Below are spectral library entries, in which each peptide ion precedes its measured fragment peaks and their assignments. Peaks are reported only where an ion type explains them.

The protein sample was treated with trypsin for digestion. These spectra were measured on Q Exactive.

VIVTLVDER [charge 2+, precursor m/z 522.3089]
86.097 64 imm L/I
173.129 7 internal-VT-CO
175.120 12 y1
185.166 100 a2
201.125 9 internal-VT
213.161 68 b2
215.140 2 internal-TL
296.198 5 internal-IVT-H2O
304.163 42 y2
312.229 5 b3
314.210 4 internal-IVT
395.266 4 b4-H2O
402.163 2 y3-NH3
413.278 3 b4
419.190 6 y3
518.260 16 y4
631.345 16 y5
732.393 50 y6
813.450 3 y7-H2O
831.462 82 y7
944.546 5 y8
Conf.: 0.99

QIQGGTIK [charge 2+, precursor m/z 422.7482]
84.045 22 imm Q-NH3
84.082 11 imm K-NH3
86.097 51 imm L/I
101.072 67 a1
129.103 25 y1-H2O
130.087 29 y1-NH3
147.114 58 y1
214.156 49 a2
216.099 7 internal-GGT
224.140 17 b2-H2O
225.125 17 b2-NH3
242.151 14 b2
260.198 15 y2
293.173 24 y6-H2O^2+
352.199 7 b3-H2O
353.184 10 b3-NH3
413.745 100 parent-H2O^2+
418.269 8 y4
475.290 65 y5
567.291 15 b6-H2O
585.340 11 y6-H2O
586.323 51 y6-NH3
603.349 37 y6
716.431 5 y7
Conf.: 0.99

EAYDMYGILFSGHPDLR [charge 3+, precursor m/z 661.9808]
143.118 22 internal-GI-CO
171.113 16 internal-GI
173.093 37 a2
175.119 49 y1
201.087 25 b2
279.098 34 internal-YD
284.196 9 internal-GIL
288.203 100 y2
334.177 9 internal-YGI
346.138 10 b3-H2O
352.134 18 internal-MYG
391.200 11 y7^2+
461.168 64 b4-H2O
464.736 19 y8^2+
500.285 32 y4
521.279 22 y9^2+
687.862 20 y12^2+
694.365 23 y6
781.400 61 y7
928.465 86 y8
1041.551 46 y9
1211.655 10 y11
Conf.: 0.99

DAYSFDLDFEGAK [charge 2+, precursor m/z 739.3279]
120.081 11 imm F
129.103 7 y1-H2O
136.076 100 imm Y
147.114 6 y1
159.077 16 a2
187.072 15 b2
201.124 3 y2-NH3
207.114 4 internal-AY-CO
223.109 6 internal-YS-CO
233.093 3 internal-YS-H2O
235.109 4 internal-AY
251.104 8 internal-YS
275.173 11 y3
332.126 3 b3-H2O
350.136 14 b3
404.216 6 y4
419.158 7 b4-H2O
437.168 4 b4
551.285 11 y5
666.314 11 y6
779.397 12 y7
894.424 24 y8
1041.492 24 y9
1110.510 3 y10-H2O
1128.527 33 y10
1291.594 4 y11
Conf.: 0.99

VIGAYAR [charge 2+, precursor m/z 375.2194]
72.082 62 imm V
86.098 84 imm L/I
112.088 2 imm R-NH3
136.077 7 imm Y
158.094 3 y1-NH3
171.114 2 internal-IG
175.120 14 y1
185.166 85 a2
213.161 12 b2
229.131 6 y2-NH3
235.109 2 internal-AY
246.159 1 y2
270.184 2 b3
292.131 5 internal-GAY
363.169 2 internal-GAYA
392.196 4 y3-NH3
409.223 4 y3
480.261 5 y4
520.253 4 y5-NH3
537.282 100 y5
650.367 12 y6
Conf.: 0.99